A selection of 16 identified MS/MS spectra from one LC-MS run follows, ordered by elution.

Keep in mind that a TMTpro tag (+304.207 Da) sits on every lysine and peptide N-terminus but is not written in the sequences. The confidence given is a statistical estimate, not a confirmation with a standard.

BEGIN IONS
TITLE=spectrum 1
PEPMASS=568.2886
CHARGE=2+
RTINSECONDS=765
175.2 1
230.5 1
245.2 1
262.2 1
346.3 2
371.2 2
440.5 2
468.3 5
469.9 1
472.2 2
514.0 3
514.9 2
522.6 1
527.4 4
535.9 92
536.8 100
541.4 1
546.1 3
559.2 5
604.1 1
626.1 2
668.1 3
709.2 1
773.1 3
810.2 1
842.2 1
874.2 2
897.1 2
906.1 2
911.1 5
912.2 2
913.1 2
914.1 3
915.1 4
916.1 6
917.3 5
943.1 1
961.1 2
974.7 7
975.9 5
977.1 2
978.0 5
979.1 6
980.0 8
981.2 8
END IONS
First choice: YTGM[Oxidation]TSR
Confidence: probable
Precursor mass error: -3.3 ppm | Intensity explained: 6% | Bond coverage: 4 of 6
Explained peaks:
ion	m/z
b1	468.3
parent-18(2+)	559.2
y6	668.1
b4	773.1
b5	874.2
b6	961.1

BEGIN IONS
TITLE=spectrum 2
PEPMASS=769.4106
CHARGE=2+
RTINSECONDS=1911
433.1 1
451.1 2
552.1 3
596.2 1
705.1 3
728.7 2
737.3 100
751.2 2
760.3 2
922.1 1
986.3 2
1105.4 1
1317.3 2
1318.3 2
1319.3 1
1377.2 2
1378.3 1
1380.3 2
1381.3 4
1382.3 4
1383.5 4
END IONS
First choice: GAYM[Oxidation]NETK
Confidence: probable
Precursor mass error: -2.4 ppm | Intensity explained: 4% | Bond coverage: 3 of 7
Explained peaks:
ion	m/z
y1	451.1
y2	552.1
b3	596.2

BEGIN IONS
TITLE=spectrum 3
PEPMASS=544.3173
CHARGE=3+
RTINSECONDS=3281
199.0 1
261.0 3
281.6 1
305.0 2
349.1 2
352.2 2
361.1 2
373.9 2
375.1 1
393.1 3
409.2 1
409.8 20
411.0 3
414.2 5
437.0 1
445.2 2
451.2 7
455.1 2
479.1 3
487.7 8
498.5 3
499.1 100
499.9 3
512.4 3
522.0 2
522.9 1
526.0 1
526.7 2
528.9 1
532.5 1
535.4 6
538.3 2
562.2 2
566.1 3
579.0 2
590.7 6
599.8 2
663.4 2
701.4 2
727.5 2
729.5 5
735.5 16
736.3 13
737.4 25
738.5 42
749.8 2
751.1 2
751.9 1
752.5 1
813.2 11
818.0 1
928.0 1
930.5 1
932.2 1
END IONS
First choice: RIEDAYQK
Confidence: probable
Precursor mass error: -2.1 ppm | Intensity explained: 12% | Bond coverage: 3 of 7
Explained peaks:
ion	m/z
b4(2+)	409.8
b5(2+)	445.2
y1	451.2
y4	813.2

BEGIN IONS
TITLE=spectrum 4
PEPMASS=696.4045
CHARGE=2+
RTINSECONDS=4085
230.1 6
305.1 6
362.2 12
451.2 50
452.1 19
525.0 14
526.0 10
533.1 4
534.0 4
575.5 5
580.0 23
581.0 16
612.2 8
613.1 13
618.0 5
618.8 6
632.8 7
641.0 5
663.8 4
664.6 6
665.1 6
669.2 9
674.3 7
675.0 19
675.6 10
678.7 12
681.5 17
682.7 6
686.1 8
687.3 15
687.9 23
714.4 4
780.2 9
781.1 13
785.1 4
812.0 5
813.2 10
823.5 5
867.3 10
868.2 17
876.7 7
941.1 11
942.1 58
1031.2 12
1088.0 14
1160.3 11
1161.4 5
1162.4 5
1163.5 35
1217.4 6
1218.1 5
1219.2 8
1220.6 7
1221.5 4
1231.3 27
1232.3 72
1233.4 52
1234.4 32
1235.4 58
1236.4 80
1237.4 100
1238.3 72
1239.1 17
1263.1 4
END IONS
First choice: GYSSLEK
Confidence: probable
Precursor mass error: -0.6 ppm | Intensity explained: 15% | Bond coverage: 5 of 6
Explained peaks:
ion	m/z
b1	362.2
y1	451.2
y1 iso1	452.1
b2	525.0
y2	580.0
b3	612.2
parent-18(2+)	687.3
y4	780.2
y5	867.3
b6	941.1

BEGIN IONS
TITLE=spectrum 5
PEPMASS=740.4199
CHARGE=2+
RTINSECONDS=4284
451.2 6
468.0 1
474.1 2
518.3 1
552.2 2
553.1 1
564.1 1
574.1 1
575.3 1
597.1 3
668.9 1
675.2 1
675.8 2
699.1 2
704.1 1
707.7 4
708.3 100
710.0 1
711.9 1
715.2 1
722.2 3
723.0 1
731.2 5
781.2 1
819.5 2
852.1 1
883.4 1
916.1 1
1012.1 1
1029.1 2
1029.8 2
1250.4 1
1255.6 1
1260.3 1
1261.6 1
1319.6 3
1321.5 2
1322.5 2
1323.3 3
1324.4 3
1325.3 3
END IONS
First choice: YETM[Oxidation]AIK
Confidence: probable
Precursor mass error: -3.2 ppm | Intensity explained: 8% | Bond coverage: 2 of 6
Explained peaks:
ion	m/z
y1	451.2
b2	597.1
parent-18(2+)	731.2

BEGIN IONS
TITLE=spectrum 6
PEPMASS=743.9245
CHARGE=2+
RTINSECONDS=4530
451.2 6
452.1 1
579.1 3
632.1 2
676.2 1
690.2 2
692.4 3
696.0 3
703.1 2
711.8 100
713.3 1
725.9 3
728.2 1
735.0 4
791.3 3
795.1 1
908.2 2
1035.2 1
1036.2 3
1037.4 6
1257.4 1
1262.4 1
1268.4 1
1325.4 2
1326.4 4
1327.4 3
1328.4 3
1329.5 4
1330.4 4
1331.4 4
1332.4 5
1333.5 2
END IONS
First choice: M[Oxidation]EDVLQK
Confidence: probable
Precursor mass error: -0.9 ppm | Intensity explained: 11% | Bond coverage: 4 of 6
Explained peaks:
ion	m/z
y1	451.2
y2	579.1
y3	692.4
b3	696.0
y4	791.3
b6	1036.2

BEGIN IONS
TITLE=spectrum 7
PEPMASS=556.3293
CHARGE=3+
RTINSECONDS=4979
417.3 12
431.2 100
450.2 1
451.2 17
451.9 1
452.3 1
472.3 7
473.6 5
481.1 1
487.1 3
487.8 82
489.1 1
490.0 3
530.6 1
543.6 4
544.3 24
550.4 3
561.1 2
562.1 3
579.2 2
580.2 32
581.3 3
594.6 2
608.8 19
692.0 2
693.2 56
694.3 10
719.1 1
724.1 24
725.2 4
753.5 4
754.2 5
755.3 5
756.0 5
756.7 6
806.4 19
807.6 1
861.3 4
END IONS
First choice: NAAYHIIEK
Confidence: secure
Precursor mass error: -2.3 ppm | Intensity explained: 86% | Bond coverage: 7 of 8
Explained peaks:
ion	m/z
b5(2+)	431.2
y1	451.2
y5(2+)	472.3
b6(2+)	487.8
b2	490.0
b7(2+)	544.3
b3	561.1
y2-18	562.1
y2	580.2
y2 iso1	581.3
b8(2+)	608.8
y3	693.2
y3 iso1	694.3
b4	724.1
b4 iso1	725.2
y4	806.4
b5	861.3

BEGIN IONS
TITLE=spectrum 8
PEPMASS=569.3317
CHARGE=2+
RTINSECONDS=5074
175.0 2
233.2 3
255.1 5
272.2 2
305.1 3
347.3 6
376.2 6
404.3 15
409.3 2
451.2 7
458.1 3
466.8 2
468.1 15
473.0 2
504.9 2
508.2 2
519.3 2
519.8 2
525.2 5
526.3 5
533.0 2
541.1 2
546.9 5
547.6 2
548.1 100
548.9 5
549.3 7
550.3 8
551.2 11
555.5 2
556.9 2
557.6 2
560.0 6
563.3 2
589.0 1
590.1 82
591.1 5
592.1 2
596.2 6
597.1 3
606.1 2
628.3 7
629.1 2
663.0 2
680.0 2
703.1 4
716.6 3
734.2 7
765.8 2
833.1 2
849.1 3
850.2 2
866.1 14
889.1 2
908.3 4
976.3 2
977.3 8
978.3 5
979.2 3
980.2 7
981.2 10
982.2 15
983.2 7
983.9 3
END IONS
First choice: VADLYPR
Confidence: probable
Precursor mass error: -2.3 ppm | Intensity explained: 50% | Bond coverage: 4 of 6
Explained peaks:
ion	m/z
y1	175.0
a1	376.2
b1	404.3
y4	548.1
b3	590.1
b3 iso1	591.1
y6	734.2
b5	866.1

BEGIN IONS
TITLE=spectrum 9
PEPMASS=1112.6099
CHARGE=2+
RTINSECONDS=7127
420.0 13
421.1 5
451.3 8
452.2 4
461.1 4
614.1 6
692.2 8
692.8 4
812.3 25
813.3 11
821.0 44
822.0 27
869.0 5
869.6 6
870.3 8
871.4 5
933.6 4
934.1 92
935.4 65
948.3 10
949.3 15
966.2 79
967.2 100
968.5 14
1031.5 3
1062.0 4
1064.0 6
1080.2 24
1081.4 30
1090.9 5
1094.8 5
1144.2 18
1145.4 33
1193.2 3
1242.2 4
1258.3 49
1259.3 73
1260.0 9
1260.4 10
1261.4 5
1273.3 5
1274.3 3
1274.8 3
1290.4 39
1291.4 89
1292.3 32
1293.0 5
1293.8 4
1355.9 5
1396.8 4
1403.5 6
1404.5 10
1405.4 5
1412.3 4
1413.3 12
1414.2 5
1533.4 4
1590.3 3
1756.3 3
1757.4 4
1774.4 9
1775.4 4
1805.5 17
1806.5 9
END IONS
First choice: DGSGAELPINPGPTYK
Confidence: secure
Precursor mass error: +0.9 ppm | Intensity explained: 43% | Bond coverage: 9 of 15
Explained peaks:
ion	m/z
b1	420.0
b1 iso1	421.1
y2	614.1
b5	692.2
y4	812.3
y4 iso1	813.3
b6	821.0
b6 iso1	822.0
b7	934.1
y6-18	948.3
y6-17	949.3
y6	966.2
y7	1080.2
b9	1144.2
y8	1193.2
b10	1258.3
y9-17	1273.3
y9-17 iso1	1274.3
y9	1290.4
y10	1403.5
b12	1412.3

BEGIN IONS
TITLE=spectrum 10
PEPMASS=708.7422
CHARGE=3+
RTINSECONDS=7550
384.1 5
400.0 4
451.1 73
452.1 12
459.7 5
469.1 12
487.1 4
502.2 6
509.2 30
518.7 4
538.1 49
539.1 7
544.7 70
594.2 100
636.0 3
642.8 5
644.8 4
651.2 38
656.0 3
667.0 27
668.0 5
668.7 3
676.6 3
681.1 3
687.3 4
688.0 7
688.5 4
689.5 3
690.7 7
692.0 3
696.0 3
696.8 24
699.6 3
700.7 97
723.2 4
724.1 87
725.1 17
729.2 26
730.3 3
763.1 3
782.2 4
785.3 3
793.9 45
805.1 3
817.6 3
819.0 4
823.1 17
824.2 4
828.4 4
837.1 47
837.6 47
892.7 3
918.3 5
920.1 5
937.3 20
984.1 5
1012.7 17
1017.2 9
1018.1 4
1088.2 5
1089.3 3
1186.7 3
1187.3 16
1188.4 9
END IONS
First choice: SQGVEIVAVNVGESK
Confidence: secure
Precursor mass error: -1.7 ppm | Intensity explained: 79% | Bond coverage: 9 of 14
Explained peaks:
ion	m/z
y1	451.1
y1 iso1	452.1
y6(2+)	469.1
b7(2+)	509.2
y7(2+)	518.7
y2	538.1
y2 iso1	539.1
b8(2+)	544.7
b9(2+)	594.2
b10(2+)	651.2
y3	667.0
y3 iso1	668.0
b11(2+)	700.7
y4	724.1
y4 iso1	725.1
b12(2+)	729.2
b13(2+)	793.9
y5	823.1
y5 iso1	824.2
b14(2+)	837.1
b6	918.3
y6	937.3
b7	1017.2
b7 iso1	1018.1
b9	1187.3
b9 iso1	1188.4

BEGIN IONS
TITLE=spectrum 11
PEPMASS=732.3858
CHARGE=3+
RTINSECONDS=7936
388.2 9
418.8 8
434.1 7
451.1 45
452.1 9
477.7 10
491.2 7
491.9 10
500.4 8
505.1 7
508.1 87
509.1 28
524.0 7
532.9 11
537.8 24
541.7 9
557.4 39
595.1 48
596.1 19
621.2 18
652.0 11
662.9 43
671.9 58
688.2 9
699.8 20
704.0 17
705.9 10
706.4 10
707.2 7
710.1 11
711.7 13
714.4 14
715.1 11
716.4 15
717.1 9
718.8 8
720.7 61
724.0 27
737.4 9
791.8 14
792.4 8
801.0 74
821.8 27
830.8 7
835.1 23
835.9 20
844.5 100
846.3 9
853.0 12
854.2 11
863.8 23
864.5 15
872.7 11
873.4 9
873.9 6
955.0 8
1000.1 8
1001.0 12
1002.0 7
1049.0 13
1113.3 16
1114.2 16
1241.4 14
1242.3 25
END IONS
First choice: EAFGGSFLQTEESGK
Confidence: secure
Precursor mass error: -2.2 ppm | Intensity explained: 53% | Bond coverage: 9 of 14
Explained peaks:
ion	m/z
y1	451.1
y1 iso1	452.1
y6(2+)	477.7
b7(2+)	500.4
b2	505.1
y2	508.1
y2 iso1	509.1
y7(2+)	541.7
b8(2+)	557.4
y3	595.1
y3 iso1	596.1
b9(2+)	621.2
y9(2+) or b10(2+)	671.9
y10(2+)	715.1
y4	724.0
b12-18(2+)	791.8
b12(2+)	801.0
b13(2+)	844.5
b14-18(2+)	863.8
b7	1000.1
b8	1113.3
b9	1241.4

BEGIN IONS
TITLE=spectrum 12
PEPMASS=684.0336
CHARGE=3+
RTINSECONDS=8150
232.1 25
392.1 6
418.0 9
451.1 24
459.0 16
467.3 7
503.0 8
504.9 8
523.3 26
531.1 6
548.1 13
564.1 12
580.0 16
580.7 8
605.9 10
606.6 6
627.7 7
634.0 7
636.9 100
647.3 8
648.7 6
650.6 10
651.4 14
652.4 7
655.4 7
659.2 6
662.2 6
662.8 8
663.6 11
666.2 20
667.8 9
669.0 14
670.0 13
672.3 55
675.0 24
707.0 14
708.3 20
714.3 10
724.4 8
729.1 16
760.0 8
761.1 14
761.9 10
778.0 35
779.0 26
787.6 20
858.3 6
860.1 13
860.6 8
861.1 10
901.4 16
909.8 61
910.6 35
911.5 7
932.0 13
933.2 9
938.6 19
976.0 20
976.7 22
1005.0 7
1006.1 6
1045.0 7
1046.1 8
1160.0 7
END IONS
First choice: ILGDNDINIATM[Oxidation]QVGR
Confidence: probable
Precursor mass error: -2.9 ppm | Intensity explained: 40% | Bond coverage: 10 of 15
Explained peaks:
ion	m/z
y2	232.1
b1	418.0
y4	459.0
b2	531.1
b8(2+)	580.0
y5	605.9
b9-18(2+)	627.7
b9(2+)	636.9
b10(2+)	672.3
y6	707.0
y7-17	761.1
y7	778.0
b13(2+)	860.1
b14(2+)	909.8
b15(2+)	938.6

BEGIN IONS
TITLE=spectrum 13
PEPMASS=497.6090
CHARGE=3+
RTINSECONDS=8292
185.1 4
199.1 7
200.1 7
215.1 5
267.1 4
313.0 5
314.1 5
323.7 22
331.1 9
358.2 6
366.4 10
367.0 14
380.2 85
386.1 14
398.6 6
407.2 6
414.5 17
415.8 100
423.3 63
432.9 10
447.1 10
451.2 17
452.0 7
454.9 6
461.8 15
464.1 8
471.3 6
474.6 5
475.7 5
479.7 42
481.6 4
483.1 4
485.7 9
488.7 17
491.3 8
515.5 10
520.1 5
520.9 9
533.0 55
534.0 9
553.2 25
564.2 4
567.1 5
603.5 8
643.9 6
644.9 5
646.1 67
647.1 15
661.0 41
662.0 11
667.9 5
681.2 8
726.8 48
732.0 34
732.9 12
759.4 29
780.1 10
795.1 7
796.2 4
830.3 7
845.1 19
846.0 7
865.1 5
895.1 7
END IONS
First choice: TDIPLNATGER
Confidence: probable
Precursor mass error: -0.6 ppm | Intensity explained: 21% | Bond coverage: 4 of 10
Explained peaks:
ion	m/z
y5(2+)	267.1
y7(2+)	380.2
b6(2+)	479.7
y9(2+)	485.7
b7(2+)	515.5
y5	533.0
y5 iso1	534.0

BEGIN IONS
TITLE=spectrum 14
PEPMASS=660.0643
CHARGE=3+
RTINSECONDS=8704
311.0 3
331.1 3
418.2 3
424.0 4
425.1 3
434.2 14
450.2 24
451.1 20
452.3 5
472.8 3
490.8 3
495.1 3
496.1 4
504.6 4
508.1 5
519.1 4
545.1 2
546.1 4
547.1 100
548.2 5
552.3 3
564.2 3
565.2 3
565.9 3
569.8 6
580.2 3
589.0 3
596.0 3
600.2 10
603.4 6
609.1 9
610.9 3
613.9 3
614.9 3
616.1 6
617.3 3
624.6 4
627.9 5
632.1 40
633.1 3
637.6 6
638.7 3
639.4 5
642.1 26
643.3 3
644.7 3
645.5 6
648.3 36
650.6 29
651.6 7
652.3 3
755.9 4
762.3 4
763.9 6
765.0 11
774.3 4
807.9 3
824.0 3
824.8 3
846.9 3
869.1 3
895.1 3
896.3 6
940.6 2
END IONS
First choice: DAVAIIGANSTPLK
Confidence: secure
Precursor mass error: -2.3 ppm | Intensity explained: 12% | Bond coverage: 1 of 13
Explained peaks:
ion	m/z
y1-17	434.2
b10-18(2+) or b10-17(2+)	600.2
b10(2+)	609.1
b11-18(2+) or y10-18(2+)	650.6

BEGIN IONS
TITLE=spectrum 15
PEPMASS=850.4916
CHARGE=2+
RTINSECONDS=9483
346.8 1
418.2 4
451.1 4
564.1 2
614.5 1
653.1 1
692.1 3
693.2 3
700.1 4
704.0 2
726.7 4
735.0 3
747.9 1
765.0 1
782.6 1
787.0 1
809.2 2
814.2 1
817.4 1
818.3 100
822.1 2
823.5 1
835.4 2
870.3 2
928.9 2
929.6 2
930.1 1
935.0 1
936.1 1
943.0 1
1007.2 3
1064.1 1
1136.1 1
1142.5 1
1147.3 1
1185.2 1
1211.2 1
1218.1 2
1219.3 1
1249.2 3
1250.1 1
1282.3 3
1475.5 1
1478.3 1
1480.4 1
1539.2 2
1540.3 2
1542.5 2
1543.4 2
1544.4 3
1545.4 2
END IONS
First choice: IAM[Oxidation]EIEELK
Confidence: probable
Precursor mass error: -2.2 ppm | Intensity explained: 11% | Bond coverage: 5 of 8
Explained peaks:
ion	m/z
b1	418.2
y1	451.1
y2	564.1
y4	822.1
b6	1007.2
b8	1249.2
b8 iso1	1250.1
y8	1282.3

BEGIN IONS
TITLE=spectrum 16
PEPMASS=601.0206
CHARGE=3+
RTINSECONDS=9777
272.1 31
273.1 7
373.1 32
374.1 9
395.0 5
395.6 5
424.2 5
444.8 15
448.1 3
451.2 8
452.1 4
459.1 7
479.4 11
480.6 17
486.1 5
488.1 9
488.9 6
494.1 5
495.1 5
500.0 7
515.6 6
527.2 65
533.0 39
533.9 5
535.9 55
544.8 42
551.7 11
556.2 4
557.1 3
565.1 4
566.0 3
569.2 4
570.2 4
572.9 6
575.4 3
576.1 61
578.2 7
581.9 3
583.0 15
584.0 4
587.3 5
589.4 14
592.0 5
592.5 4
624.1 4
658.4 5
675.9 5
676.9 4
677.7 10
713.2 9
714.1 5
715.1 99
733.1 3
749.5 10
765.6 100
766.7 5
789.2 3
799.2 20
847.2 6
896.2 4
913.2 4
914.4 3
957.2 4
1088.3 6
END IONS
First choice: QVGEAVSILNLTPR
Confidence: secure
Precursor mass error: -1.7 ppm | Intensity explained: 50% | Bond coverage: 7 of 13
Explained peaks:
ion	m/z
y2	272.1
y3	373.1
y3 iso1	374.1
b6(2+)	444.8
b7-18(2+)	479.4
y4	486.1
b7(2+)	488.1
b8-18(2+)	535.9
b8(2+)	544.8
b3	589.4
b10(2+)	658.4
y6	713.2
y6 iso1	714.1
b11(2+)	715.1
b12(2+)	765.6

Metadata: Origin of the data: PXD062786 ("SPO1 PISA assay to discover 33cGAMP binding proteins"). The sample comes from Bacillus phage SPO1. The study asks which proteins in Bacillus phage SPO1-infected cell lysate bind the bacterial immune signal 3′3′-cGAMP, as part of discovering the anti-CBASS protein Acb4. Lysates were incubated with buffer, 3′3′-cGAMP or 3′3′-cGG, heated across a temperature gradient, and the soluble proteins were compared by TMT-multiplexed proteome integral solubility alteration (PISA) proteomics. Conditions of this sample: material: phage-infected cell lysate; extract: soluble protein after heat treatment (PISA); multiplexed conditions: buffer control, 3′3′-cGAMP 200 µM, 3′3′-cGG 200 µM; heat gradient 48–58 °C. Enzymatic digestion was performed using trypsin. Spectra were acquired by CID fragmentation; the instrument was Orbitrap Eclipse. Low-resolution MS/MS; allow 0.5 m/z on fragment masses.